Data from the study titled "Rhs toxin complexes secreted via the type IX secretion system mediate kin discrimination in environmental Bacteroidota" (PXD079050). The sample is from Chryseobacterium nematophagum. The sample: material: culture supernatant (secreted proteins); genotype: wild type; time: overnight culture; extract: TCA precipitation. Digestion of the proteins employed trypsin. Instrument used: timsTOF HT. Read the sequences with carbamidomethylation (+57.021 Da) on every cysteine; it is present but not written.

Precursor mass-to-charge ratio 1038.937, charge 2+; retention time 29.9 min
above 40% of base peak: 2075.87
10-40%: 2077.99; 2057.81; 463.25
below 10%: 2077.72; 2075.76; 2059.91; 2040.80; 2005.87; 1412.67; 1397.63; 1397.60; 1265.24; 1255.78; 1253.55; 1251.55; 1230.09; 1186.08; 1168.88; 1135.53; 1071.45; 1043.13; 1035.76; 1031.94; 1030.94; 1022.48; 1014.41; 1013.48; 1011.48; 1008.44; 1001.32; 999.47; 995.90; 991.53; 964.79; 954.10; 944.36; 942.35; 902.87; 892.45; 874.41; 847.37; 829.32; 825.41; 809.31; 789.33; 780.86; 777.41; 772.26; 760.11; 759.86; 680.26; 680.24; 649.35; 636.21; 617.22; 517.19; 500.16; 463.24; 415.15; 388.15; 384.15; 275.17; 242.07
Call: DGNTEYFDNEDQSVSTGAK 99%
Modifications: none | Monoisotopic mass: 2075.8556 Da | Backbone bonds with an ion: 9 of 18 | Neutral mass: 2075.859 Da
Marked peaks:
275.17  y3
388.15  b4
463.25  y5
500.16  b5-NH3
517.19  b5
649.35  y7
680.26  b6
777.41  y8
780.86  y14++
809.31  b7-H2O
874.41  y9-H2O
892.45  y9
942.35  b8
1135.53  y11
1397.63  y13